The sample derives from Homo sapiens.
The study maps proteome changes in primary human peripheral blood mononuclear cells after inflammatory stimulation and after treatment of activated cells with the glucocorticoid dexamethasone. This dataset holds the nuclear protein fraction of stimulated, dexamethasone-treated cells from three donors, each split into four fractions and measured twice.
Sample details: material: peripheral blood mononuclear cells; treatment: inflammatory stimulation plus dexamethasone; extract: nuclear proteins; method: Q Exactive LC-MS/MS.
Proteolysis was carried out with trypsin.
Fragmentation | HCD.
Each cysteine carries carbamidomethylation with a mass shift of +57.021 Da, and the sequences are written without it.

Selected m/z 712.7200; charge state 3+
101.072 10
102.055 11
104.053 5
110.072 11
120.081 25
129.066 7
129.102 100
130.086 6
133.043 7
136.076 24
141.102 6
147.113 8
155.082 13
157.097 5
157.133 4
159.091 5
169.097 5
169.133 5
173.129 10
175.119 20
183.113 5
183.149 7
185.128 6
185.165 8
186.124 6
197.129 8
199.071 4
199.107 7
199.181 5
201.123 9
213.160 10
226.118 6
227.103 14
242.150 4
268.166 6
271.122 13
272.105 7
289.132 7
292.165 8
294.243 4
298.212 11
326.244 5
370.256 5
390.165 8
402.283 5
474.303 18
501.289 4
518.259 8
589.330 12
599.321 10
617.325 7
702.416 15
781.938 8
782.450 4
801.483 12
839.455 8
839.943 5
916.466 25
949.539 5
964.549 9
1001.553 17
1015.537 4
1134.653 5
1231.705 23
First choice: CKPEYKVPGLYVIDSIVR, probability 98%
Modified residues: only the fixed ones
Error: -3.1 ppm
Matched intensity: 31%
Backbone bonds with an ion: 9 of 17
Measured neutral mass: 2135.138 Da
Peak identities:
175.119,y1
474.303,y4
589.330,y5
702.416,y6
801.483,y7
964.549,y8
1134.653,y10
1231.705,y11
289.132,b2
271.122,b2-H2O
272.105,b2-NH3
133.043,a1
268.166,internal PGL
390.165,internal PEY
518.259,internal KPEY
102.055,E immonium
136.076,Y immonium